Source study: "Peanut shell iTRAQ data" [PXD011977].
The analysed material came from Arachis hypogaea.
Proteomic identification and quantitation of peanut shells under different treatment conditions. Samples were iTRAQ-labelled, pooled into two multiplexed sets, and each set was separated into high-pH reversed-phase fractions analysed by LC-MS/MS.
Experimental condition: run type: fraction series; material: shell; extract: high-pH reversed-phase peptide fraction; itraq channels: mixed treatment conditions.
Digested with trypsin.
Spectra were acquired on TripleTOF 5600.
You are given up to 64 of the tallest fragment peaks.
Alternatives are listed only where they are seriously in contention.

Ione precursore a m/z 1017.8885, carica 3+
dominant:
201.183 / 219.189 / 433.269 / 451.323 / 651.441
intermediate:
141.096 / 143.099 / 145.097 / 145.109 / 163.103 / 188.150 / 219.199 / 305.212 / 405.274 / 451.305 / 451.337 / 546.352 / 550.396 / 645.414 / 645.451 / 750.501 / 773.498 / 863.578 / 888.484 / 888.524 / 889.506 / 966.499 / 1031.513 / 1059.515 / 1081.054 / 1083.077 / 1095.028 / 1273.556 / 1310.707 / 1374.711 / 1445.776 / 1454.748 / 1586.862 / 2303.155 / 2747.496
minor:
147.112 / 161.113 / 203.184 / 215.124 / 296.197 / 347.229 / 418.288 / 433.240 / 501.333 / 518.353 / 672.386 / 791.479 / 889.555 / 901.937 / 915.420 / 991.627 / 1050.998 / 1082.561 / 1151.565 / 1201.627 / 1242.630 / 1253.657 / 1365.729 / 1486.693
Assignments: 305.21 tag ion, 405.27 a1, 433.27 b1, 451.32 y1, 518.35 a2, 546.35 b2, 550.40 y2, 645.41 b3, 651.44 y3, 672.39 b9++, 750.50 y4, 773.50 b4, 863.58 y5, 888.52 b5, 966.50 b14++, 991.63 y7, 1051.00 b16-NH3++, 1059.52 b16++, 1082.56 y17++, 1095.03 b17++, 1151.57 b18++, 1242.63 b20-H2O++, 1253.66 y20++, 1586.86 b11
Possible peptides:
#1 (itraq8)-QIVQN(deam)LRGENESEEEGAIVTVK(itraq8): fairly high
#2 (itraq8)-QIVQ(deam)NLRGENESEEEGAIVTVK(itraq8): very low
Too few site-determining ions to place the modification firmly.
PTMs: an iTRAQ 8-plex tag on the N-terminus, deamidation on N5 and an iTRAQ 8-plex tag on K22
Error: +3.0 ppm
Bonds covered: 15 of 21
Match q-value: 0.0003
Precursor neutral mass: 3050.644 Da